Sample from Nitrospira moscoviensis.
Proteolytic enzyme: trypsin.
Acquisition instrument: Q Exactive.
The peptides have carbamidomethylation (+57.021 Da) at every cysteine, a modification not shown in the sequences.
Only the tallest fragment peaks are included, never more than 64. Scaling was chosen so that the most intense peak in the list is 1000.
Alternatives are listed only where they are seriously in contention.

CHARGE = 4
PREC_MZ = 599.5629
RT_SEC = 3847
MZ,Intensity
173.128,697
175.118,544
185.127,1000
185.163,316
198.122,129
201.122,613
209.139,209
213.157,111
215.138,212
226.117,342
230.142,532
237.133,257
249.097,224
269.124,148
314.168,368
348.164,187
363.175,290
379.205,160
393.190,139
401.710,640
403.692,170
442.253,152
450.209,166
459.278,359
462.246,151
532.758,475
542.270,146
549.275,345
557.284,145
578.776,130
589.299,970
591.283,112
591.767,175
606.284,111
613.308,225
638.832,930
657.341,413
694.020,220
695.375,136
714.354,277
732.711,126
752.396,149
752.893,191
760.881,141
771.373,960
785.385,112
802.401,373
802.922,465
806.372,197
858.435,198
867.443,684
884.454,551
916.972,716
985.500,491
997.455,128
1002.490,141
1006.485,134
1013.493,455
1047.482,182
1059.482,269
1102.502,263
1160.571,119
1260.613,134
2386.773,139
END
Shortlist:
- ISPQHVETNIVIFDVEDQRR (99%)
Modified residues: none
Mass error: -2.8 ppm
Matched intensity: 59%
Bond coverage: 13 of 19
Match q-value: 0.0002
From protein: L-allo-threonine aldolase (ltaA, A0A0K2GAZ3)
Protein's organism: Nitrospira moscoviensis
Fragment matches:
m/z 173.128: a2
m/z 175.118: y1
m/z 185.163: internal IV-CO
m/z 198.122: internal PQ-CO
m/z 201.122: b2
m/z 209.139: internal HV-CO
m/z 213.157: internal IV
m/z 226.117: internal PQ
m/z 230.142: y3^2
m/z 237.133: internal HV
m/z 363.175: internal PQH
m/z 401.710: y6^2
m/z 442.253: y3-NH3
m/z 450.209: internal SPQH
m/z 459.278: y3
m/z 462.246: internal PQHV
m/z 532.758: y8^2
m/z 589.299: y9^2
m/z 591.283: internal PQHVE
m/z 638.832: y10^2
m/z 657.341: y16^3
m/z 695.375: y11^2
m/z 752.396: y12^2
m/z 752.893: y12^2 M+1
m/z 785.385: y6-NH3
m/z 802.922: y13^2
m/z 858.435: y14-H2O^2
m/z 867.443: y14^2
m/z 916.972: y15^2
m/z 985.500: y16^2
m/z 1006.485: b9
m/z 1047.482: y8-NH3
m/z 1160.571: y9-NH3
Looks chimeric with: ALELGTAYGFR/2 at m/z 599.31, with b2 185.127, b3 314.168, y3 379.205, y4 542.270, y5 613.308, y6 714.354, y7 771.373, y8 884.454